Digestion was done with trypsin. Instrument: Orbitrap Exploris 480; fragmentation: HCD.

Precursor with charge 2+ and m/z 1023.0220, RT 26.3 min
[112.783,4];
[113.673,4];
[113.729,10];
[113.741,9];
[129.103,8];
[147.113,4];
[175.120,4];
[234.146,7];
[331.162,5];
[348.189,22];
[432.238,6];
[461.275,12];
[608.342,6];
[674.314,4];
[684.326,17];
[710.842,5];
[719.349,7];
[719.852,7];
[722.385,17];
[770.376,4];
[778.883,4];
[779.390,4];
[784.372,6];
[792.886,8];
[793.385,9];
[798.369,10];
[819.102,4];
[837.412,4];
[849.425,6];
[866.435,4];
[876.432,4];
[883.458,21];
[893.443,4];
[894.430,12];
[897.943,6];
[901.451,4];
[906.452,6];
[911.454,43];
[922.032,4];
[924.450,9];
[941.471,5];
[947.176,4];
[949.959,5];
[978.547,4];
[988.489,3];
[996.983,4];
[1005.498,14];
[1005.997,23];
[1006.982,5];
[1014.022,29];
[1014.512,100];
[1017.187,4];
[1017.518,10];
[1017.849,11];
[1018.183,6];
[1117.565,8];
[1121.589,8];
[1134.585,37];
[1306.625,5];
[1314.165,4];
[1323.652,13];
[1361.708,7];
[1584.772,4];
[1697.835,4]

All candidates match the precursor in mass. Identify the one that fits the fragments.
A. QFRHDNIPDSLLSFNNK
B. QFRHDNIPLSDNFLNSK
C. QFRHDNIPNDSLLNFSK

Select B (QFRHDNIPLSDNFLNSK).

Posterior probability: 0.99
Fragment matches: precursor-NH3++ (1014.51); b7 (911.45); y10 (1134.59); precursor-H2O++ (1014.02); y3 (348.19); a7 (883.46); b5 (684.33); y6 (722.39); b11 (1323.65); b7-NH3 (894.43); y4 (461.28); b6 (798.37); b13++ iso1 (793.39); y8 (924.45); b9 (1121.59); b13++ (792.89); y1-H2O (129.10); y10-NH3 (1117.57); b12++ iso1 (719.85); y2 (234.15); b12++ (719.35); y12 (1361.71); b15++ (906.45); b13-NH3++ (784.37); b3 (432.24); b15-NH3++ (897.94); b14++ (849.43); y5 (608.34); b12-NH3++ (710.84); y3-NH3 (331.16); b11-NH3 (1306.63); b16++ (949.96); y7 (837.41); internal-PLSDNF (674.31); b14 (1697.84); b13 (1584.77); y1 (147.11); b7-H2O (893.44); a6 (770.38)